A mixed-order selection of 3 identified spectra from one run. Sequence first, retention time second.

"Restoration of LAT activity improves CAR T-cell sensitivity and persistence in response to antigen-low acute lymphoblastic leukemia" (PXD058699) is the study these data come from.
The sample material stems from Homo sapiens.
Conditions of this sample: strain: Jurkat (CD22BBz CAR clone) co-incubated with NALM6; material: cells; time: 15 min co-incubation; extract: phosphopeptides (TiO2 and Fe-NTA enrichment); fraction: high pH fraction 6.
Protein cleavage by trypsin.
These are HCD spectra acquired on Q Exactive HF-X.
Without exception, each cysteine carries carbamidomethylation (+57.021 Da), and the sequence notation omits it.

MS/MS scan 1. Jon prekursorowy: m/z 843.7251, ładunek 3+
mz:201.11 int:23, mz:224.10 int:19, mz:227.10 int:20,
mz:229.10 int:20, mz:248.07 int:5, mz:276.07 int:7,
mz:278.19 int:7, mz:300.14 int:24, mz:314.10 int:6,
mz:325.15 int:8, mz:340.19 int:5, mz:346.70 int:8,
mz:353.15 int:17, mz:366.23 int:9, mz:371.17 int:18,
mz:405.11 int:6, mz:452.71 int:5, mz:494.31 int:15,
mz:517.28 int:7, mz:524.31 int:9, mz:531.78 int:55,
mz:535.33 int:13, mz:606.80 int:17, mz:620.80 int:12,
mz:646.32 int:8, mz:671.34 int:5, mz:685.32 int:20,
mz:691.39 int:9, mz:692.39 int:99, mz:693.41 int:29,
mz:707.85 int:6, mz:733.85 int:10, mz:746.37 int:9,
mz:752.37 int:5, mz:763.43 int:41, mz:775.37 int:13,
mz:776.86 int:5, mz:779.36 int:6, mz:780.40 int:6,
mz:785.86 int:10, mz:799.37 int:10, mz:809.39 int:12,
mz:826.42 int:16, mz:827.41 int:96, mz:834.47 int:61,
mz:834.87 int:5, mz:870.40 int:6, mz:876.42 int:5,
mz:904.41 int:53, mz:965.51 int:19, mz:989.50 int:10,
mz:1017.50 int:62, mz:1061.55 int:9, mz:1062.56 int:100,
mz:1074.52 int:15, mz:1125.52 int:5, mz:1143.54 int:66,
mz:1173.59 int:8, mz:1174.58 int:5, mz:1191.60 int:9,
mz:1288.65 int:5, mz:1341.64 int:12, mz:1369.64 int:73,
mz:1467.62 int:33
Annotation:
m/z 366.23: y3+
m/z 524.31: y5+
m/z 692.39: y7+
m/z 346.70: y7++
m/z 763.43: y8+
m/z 834.47: y9+
m/z 965.51: y10+
m/z 1062.56: y11+
m/z 531.78: y11++
m/z 1191.60: y12+
m/z 1288.65: y13+
m/z 517.28: b5+
m/z 646.32: b6+
m/z 775.37: b7+
m/z 904.41: b8+
m/z 452.71: b8++
m/z 1017.50: b9+
m/z 1074.52: b10+
m/z 1467.62: b13+
m/z 1173.59: y12-H2O+
m/z 1174.58: y12-NH3+
m/z 707.85: y15-H3PO4++
m/z 1143.54: b11-H3PO4+
m/z 620.80: b12-H3PO4++
m/z 1369.64: b13-H3PO4+
m/z 685.32: b13-H3PO4++
m/z 733.85: b14-H3PO4++
m/z 799.37: b15-H3PO4++
m/z 870.40: b17-H3PO4++
m/z 876.42: a8+
m/z 989.50: a9+
m/z 201.11: internal PM-CO
m/z 227.10: internal PE
m/z 229.10: internal PM
m/z 300.14: internal PMA
m/z 371.17: internal PMAA
Candidate: AR[Label:13C(6)]GPEEEEIGS[Phospho]PEPMAAPASASQK[Label:2H(4)]
P(correct): 0.99
Eluted at 56.4 min

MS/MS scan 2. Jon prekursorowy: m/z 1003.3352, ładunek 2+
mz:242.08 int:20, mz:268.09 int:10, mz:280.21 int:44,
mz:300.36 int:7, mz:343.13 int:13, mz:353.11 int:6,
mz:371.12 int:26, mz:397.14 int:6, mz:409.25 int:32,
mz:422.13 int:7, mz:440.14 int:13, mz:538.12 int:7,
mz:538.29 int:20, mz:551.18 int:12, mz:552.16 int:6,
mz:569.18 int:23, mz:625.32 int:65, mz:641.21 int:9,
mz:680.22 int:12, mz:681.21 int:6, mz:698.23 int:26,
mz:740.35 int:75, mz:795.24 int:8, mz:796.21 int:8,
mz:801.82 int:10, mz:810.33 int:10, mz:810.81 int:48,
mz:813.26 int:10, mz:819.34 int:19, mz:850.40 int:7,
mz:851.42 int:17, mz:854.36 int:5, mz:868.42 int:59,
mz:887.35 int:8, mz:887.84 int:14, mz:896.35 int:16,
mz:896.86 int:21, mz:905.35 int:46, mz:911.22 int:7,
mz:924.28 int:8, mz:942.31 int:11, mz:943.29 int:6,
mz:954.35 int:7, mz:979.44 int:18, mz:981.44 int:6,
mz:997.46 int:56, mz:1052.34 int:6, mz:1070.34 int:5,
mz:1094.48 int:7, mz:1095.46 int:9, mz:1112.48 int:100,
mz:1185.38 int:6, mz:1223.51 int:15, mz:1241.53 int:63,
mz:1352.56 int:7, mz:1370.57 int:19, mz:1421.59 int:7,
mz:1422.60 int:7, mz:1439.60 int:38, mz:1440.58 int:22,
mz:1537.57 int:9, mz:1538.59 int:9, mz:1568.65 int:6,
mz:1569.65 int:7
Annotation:
m/z 280.21: y2+
m/z 409.25: y3+
m/z 538.29: y4+
m/z 625.32: y5+
m/z 740.35: y6+
m/z 868.42: y7+
m/z 997.46: y8+
m/z 1112.48: y9+
m/z 1241.53: y10+
m/z 1370.57: y11+
m/z 1537.57: y12+
m/z 850.40: y7-H2O+
m/z 979.44: y8-H2O+
m/z 1094.48: y9-H2O+
m/z 1095.46: y9-NH3+
m/z 1223.51: y10-H2O+
m/z 1352.56: y11-H2O+
m/z 1439.60: y12-H3PO4+
m/z 242.08: b3-H3PO4+
m/z 371.12: b4-H3PO4+
m/z 538.12: b5-H3PO4+
m/z 796.21: b7-H3PO4+
m/z 911.22: b8-H3PO4+
m/z 954.35: p-H3PO4++
Candidate: GDS[Phospho]ES[Phospho]EEDEQDSEEVR[Label:13C(6)]
P(correct): 0.99
Eluted at 35.9 min

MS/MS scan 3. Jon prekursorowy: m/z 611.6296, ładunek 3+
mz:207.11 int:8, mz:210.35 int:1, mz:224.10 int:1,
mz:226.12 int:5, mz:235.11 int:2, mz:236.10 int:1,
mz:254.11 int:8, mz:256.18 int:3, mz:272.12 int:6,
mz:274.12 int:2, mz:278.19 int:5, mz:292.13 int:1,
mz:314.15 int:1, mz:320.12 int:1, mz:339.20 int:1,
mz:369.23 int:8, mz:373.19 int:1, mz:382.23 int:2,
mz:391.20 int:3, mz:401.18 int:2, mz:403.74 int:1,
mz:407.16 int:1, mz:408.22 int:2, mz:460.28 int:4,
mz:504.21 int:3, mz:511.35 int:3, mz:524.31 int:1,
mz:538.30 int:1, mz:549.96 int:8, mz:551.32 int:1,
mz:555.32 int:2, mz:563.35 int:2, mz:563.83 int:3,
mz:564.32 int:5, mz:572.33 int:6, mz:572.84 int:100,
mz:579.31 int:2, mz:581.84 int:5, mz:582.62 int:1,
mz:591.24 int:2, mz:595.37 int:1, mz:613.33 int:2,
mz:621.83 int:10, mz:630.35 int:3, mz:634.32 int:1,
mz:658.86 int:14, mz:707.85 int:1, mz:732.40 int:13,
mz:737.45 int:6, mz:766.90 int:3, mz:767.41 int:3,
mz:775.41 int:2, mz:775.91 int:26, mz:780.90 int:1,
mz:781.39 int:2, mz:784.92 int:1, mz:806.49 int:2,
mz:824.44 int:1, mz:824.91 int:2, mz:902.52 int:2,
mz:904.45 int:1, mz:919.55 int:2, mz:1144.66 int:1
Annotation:
m/z 278.19: y2+
m/z 511.35: y4+
m/z 256.18: y4++
m/z 737.45: y6+
m/z 369.23: y6++
m/z 904.45: y7+
m/z 621.83: y10++
m/z 707.85: y12++
m/z 781.39: y13++
m/z 824.91: y14++
m/z 582.62: y15+++
m/z 272.12: b3+
m/z 591.24: b6+
m/z 403.74: y7-H3PO4++
m/z 919.55: y8-H3PO4+
m/z 460.28: y8-H3PO4++
m/z 524.31: y9-H3PO4++
m/z 1144.66: y10-H3PO4+
m/z 572.84: y10-H3PO4++
m/z 630.35: y11-H3PO4++
m/z 658.86: y12-H3PO4++
m/z 732.40: y13-H3PO4++
m/z 775.91: y14-H3PO4++
m/z 824.44: y15-H3PO4++
m/z 254.11: b3-H2O+
m/z 401.18: b4-H2O+
m/z 207.11: internal SF-CO
m/z 226.12: internal PQ
m/z 235.11: internal SF
m/z 274.12: internal SFG-H2O
m/z 292.13: internal SFG
m/z 320.12: internal FGD
m/z 339.20: internal PQL
m/z 407.16: internal SFGD
m/z 504.21: internal PSFGD
Candidate: SPSFGDPQLS[Phospho]PEAR[Label:13C(6)]PR[Label:13C(6)]
P(correct): 0.99
Eluted at 58.6 min